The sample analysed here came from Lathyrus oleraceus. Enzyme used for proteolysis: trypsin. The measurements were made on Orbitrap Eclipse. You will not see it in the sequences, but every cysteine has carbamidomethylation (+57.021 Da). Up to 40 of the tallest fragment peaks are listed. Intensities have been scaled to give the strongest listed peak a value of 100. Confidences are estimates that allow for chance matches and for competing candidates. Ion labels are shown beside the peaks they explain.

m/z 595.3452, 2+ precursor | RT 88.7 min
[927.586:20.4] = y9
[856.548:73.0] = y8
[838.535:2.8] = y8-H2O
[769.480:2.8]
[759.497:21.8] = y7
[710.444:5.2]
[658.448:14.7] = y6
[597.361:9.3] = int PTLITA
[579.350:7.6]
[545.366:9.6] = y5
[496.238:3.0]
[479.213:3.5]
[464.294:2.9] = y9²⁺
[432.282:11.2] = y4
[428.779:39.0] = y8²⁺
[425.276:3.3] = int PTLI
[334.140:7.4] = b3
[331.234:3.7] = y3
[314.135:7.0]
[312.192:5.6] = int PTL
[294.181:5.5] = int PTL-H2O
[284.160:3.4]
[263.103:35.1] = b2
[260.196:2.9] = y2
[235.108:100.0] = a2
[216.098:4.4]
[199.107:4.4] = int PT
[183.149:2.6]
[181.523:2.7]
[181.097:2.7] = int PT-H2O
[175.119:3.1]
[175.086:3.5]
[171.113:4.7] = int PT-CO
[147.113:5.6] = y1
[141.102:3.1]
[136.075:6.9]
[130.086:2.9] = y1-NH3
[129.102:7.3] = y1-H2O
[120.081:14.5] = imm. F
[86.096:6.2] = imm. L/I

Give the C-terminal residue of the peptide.
Lysine, i.e. K.

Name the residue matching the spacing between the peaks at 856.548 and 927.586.
The gap is 71.038, which matches alanine (A), residue mass 71.037.

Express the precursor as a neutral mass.
Mass (neutral) 1188.676 Da, computed as (m/z − 1.00728) × 2.

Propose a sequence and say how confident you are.
DFAPTLITALK (confidence 99%)